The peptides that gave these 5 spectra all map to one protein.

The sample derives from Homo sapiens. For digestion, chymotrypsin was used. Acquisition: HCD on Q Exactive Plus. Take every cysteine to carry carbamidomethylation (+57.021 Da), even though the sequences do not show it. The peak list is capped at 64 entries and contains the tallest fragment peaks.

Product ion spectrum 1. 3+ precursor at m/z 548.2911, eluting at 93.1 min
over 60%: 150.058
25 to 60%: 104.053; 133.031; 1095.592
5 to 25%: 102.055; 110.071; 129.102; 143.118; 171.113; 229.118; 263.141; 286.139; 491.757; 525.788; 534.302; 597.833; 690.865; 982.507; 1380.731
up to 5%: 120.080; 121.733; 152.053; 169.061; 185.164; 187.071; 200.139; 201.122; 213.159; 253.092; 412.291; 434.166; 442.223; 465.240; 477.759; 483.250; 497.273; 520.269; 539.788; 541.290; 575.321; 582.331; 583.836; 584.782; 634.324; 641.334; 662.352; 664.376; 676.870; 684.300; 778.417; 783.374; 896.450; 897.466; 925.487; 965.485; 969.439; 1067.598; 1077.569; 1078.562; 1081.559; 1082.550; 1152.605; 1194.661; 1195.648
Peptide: AKVIHDNFGIVEGLM (confident)
Fragment assignments: imm(E) at 102.055 | imm(M) at 104.053 | imm(H) at 110.071 | imm(F) at 120.080 | internal GI-CO at 143.118 | y1 at 150.058 | internal EG-H2O at 169.061 | internal GI at 171.113 | internal VI-CO at 185.164 | internal EG at 187.071 | b2 at 200.139 | internal VE-CO at 201.122 | internal VI at 213.159 | internal VE at 229.118 | internal HD at 253.092 | y2 at 263.141 | internal VEG at 286.139 | b4 at 412.291 | internal DNFG at 434.166 | b9++ at 491.757 | b10-NH3++ at 539.788 | b11++ at 597.833 | b12++ at 662.352 | b6 at 664.376 | b13++ at 690.865 | b7 at 778.417 | b8 at 925.487 | b9-NH3 at 965.485 | b9 at 982.507 | a10 at 1067.598 | b10-NH3 at 1078.562 | b10 at 1095.592 | b11 at 1194.661 | b13 at 1380.731

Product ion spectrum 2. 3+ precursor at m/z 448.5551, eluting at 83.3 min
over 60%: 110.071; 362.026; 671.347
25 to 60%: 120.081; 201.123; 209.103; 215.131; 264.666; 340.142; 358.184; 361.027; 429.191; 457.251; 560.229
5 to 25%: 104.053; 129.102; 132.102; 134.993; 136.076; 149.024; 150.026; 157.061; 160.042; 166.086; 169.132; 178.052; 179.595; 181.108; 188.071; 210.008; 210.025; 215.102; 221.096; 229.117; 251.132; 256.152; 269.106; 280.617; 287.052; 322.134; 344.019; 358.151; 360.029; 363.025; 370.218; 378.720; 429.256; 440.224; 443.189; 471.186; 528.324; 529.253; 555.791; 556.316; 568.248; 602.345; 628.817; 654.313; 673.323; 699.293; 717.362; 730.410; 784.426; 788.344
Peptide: SNRVVDLMAHMA (confident)
Fragment assignments: imm(M) at 104.053 | imm(H) at 110.071 | b3++ at 179.595 | internal AH-CO at 181.108 | internal DL-CO at 201.123 | internal AH at 209.103 | y4++ at 215.102 | y2 at 221.096 | internal DL at 229.117 | internal HM at 269.106 | y5++ at 280.617 | y3-H2O at 340.142 | y3 at 358.151 | b3 at 358.184 | internal NRV at 370.218 | y4 at 429.191 | a4 at 429.256 | b4-NH3 at 440.224 | b4 at 457.251 | internal MAHM at 471.186 | a5 at 528.324 | b5 at 556.316 | y5 at 560.229 | y11++ at 628.817 | b6-NH3 at 654.313 | b6 at 671.347 | y6 at 673.323 | b7 at 784.426 | y7 at 788.344

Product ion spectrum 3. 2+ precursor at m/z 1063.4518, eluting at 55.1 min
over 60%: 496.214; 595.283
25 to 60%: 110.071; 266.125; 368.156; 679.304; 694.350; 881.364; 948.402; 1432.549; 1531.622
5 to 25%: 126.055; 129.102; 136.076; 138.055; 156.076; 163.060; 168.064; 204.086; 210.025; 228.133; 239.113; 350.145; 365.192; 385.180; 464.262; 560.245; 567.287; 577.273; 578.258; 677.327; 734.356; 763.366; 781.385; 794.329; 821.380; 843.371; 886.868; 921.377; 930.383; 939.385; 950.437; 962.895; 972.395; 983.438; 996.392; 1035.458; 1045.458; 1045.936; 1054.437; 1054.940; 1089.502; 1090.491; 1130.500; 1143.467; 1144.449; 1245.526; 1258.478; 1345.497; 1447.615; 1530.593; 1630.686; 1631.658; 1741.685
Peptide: TEHQVVSSDFN(+0.98)SDTHSSTF (confident)
Fragment assignments: imm(H) at 110.071 | internal QV at 228.133 | internal TH at 239.113 | internal HQ at 266.125 | b3-H2O at 350.145 | internal HQV at 365.192 | b3 at 368.156 | internal HQVV at 464.262 | b4 at 496.214 | y5-H2O at 560.245 | a5 at 567.287 | b5-H2O at 577.273 | y5 at 578.258 | b5 at 595.283 | b6-NH3 at 677.327 | y6 at 679.304 | b6 at 694.350 | b7-H2O at 763.366 | b7 at 781.385 | y7 at 794.329 | y8 at 881.364 | b16++ at 886.868 | b17-H2O++ at 921.377 | b17++ at 930.383 | y17-H2O++ at 939.385 | y17++ at 948.402 | b18-NH3++ at 972.395 | b9 at 983.438 | y9 at 996.392 | parent-H2O++ at 1054.437 | parent-NH3++ at 1054.940 | b10 at 1130.500 | y10 at 1143.467 | b11 at 1245.526 | y11 at 1258.478 | y12 at 1345.497 | y13 at 1432.549 | b13 at 1447.615 | y14 at 1531.622 | y15 at 1630.686

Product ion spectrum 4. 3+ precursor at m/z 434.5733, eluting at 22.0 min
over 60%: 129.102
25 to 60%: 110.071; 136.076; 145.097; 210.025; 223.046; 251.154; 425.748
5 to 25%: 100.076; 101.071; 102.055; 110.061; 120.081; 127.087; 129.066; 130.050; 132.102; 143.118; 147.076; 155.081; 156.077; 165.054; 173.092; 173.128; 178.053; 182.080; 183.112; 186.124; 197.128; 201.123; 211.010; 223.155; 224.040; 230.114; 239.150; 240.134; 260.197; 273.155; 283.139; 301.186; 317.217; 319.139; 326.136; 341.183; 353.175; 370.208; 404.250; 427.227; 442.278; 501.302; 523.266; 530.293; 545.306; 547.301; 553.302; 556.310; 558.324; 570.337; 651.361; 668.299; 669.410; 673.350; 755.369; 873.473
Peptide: ATQKTVDGPSGKL (confident)
Fragment assignments: imm(Q) at 101.071 | y1 at 132.102 | a2 at 145.097 | b2-H2O at 155.081 | b2 at 173.092 | y5++ at 251.154 | y2 at 260.197 | a3 at 273.155 | b3-H2O at 283.139 | y3 at 317.217 | internal PSGK at 370.208 | y4 at 404.250 | y5 at 501.302 | b5 at 530.293 | y11-H2O++ at 556.310 | y6 at 558.324 | parent++ at 651.361 | y7 at 673.350 | y9 at 873.473

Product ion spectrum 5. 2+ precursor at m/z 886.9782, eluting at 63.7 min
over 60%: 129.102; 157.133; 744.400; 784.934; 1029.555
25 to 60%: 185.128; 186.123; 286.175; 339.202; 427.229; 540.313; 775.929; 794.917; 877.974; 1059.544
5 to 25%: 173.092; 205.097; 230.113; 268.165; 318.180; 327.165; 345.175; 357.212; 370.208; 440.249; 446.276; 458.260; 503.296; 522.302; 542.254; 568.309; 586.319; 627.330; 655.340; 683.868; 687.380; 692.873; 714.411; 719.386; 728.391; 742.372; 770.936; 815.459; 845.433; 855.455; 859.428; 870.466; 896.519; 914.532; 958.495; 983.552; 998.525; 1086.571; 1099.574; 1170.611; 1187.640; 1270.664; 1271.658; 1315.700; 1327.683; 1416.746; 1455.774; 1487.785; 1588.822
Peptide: AITATQKTVDGPSGKLW (confident)
Fragment assignments: a2 at 157.133 | internal TA at 173.092 | b2 at 185.128 | internal GK at 186.123 | y1 at 205.097 | internal TQ at 230.113 | b3-H2O at 268.165 | b3 at 286.175 | y2 at 318.180 | b4-H2O at 339.202 | b4 at 357.212 | internal PSGK at 370.208 | b5-H2O at 440.249 | y3 at 446.276 | b5 at 458.260 | y4 at 503.296 | b6-H2O at 568.309 | b6 at 586.319 | b14-H2O++ at 655.340 | y6 at 687.380 | b7 at 714.411 | b15-H2O++ at 719.386 | b15++ at 728.391 | y7 at 744.400 | b16-H2O++ at 775.929 | b16++ at 784.934 | y15++ at 794.917 | b8 at 815.459 | y8 at 859.428 | parent-H2O++ at 877.974 | b9-H2O at 896.519 | b9 at 914.532 | y9 at 958.495 | b10 at 1029.555 | y10 at 1059.544 | b11 at 1086.571 | y11-NH3 at 1170.611 | y11 at 1187.640 | b13 at 1270.664 | y12 at 1315.700 | b14 at 1327.683 | y13 at 1416.746 | b15 at 1455.774 | y14 at 1487.785 | y15 at 1588.822

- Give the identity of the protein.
  Glyceraldehyde-3-phosphate dehydrogenase (GAPDH, P04406).

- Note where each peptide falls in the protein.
  AKVIHDNFGIVEGLM (161-175), AITATQKTVDGPSGKLW (180-196), ATQKTVDGPSGKL (183-195), TEHQVVSSDFNSDTHSSTF (277-295), SNRVVDLMAHMA (321-332).

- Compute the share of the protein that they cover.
  Of the 335 residues in the protein, the peptides cover 63, or 19%.